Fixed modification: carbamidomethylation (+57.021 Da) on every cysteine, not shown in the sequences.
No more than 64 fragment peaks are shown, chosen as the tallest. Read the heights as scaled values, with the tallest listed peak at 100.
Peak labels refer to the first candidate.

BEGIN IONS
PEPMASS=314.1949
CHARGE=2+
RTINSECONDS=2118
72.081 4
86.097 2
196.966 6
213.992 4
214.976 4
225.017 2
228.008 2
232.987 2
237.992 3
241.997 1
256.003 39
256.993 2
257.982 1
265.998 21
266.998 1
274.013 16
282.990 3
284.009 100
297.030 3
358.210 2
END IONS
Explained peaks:
m/z 72.08: imm(V)
m/z 86.10: imm(L/I)
m/z 358.21: y4
Proposed sequence: VGIGPGK [about even, 60%]

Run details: The study's record names Streptococcus pneumoniae TIGR4 and Streptococcus pneumoniae D39. Protease: trypsin. Mass spectrometer used: Q Exactive HF.